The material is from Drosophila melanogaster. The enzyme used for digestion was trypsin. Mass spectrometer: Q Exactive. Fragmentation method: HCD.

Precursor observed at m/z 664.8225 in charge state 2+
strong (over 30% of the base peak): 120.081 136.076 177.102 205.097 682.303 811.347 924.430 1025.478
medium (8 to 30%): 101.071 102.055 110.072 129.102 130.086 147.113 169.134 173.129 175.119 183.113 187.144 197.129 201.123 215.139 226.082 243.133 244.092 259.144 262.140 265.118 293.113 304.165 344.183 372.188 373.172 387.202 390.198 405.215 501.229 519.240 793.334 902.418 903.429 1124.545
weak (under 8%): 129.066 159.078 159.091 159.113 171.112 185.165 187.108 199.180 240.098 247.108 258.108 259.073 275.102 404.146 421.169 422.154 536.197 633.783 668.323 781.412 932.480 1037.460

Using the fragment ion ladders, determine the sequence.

Precursor at m/z 664.8225 and 2+, hence neutral mass 1327.630 Da.

y fragments, read from the C-terminus, starting with one water and one proton (19.018):
y1 147.113: +128.095 = K
y2 262.140: +115.027 = D
y3 390.198: +128.058 = Q
y4 519.240: +129.042 = E
y5 682.303: +163.063 = Y
y6 811.347: +129.044 = E
y7 924.430: +113.083 = L/I
y8 1025.478: +101.048 = T
y9 1124.545: +99.067 = V
Difference between MH+ and the last y ion: 204.09 = a mass that would fit F + G

b ladder, read from the N-terminal end, beginning with a proton (1.007):
b2 205.097: +204.090 = a mass that would fit F + G
b3 304.165: +99.068 = V
b4 405.215: +101.050 = T

These singly charged ions give only part of the sequence: <gap 204.090>VTLEYEQDK. Any L could be I.

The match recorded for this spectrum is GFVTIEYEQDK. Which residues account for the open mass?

GF weighs 204.090, for the gap of 204.090.
Calculated mass 1327.630 Da; observed 1327.630 Da.

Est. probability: 0.99
Peak assignments: 101.071 = imm Q; 102.055 = imm E; 120.081 = imm F; 129.102 = y1-18; 130.086 = y1-17; 136.076 = imm Y; 147.113 = y1; 173.129 = int VT-28; 177.102 = a2; 183.113 = int VT-18; 187.144 = int TI-28; 197.129 = int TI-18; 201.123 = int VT; 205.097 = b2; 215.139 = int TI; 240.098 = int EQ-18; 243.133 = int IE; 244.092 = int QD; 258.108 = int EQ; 262.140 = y2; 265.118 = int EY-28; 275.102 = int EY-18; 293.113 = int EY; 304.165 = b3; 344.183 = int TIE; 372.188 = y3-18; 373.172 = y3-17; 387.202 = b4-18; 390.198 = y3; 404.146 = int EYE-18; 405.215 = b4; 421.169 = int YEQ; 422.154 = int EYE; 501.229 = y4-18; 519.240 = y4; 536.197 = int YEQD; 682.303 = y5; 793.334 = y6-18; 811.347 = y6; 924.430 = y7; 1025.478 = y8; 1124.545 = y9